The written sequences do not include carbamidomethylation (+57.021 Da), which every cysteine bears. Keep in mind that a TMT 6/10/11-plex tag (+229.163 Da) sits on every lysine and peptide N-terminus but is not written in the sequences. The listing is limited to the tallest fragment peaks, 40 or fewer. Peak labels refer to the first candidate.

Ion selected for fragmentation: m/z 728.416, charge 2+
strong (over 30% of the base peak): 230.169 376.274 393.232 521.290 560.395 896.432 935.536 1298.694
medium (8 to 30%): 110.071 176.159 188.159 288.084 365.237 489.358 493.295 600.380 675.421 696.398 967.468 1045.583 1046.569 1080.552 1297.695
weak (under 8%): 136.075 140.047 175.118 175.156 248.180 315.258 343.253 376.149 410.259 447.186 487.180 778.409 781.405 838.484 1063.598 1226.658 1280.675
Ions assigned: 136.075 Imm-Y, 230.169 tag ion, 365.237 a(1), 376.149 PYD internal, 376.274 y(1), 393.232 b(1), 447.186 PYDA internal, 489.358 y(2), 493.295 a(2), 521.290 b(2), 560.395 y(3), 675.421 y(4), 781.405 b(4), 838.484 y(5), 896.432 b(5), 935.536 y(6), 967.468 b(6), 1045.583 y(7)-H2O, 1046.569 y(7)-NH3, 1063.598 y(7), 1080.552 b(7)
Hits:
#1 YQPYDAIK (near certain)
Modified residues: only the fixed ones; Chemical formula: C63[13C]8H108N12[15N]2O18; Monoisotopic mass: 1454.8175 Da; Bond coverage: 7 of 7; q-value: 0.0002; Observed mass: 1454.817 Da; Stretches of unproven order: none

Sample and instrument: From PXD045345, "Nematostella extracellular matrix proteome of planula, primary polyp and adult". This one is from Nematostella vectensis. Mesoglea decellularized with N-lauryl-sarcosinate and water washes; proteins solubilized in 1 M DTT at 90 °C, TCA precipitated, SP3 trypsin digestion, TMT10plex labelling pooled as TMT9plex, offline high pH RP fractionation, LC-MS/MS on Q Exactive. Experimental condition: material: decellularized mesoglea (extracellular matrix). The digestion used trypsin. Tandem mass spectra were obtained on Q Exactive.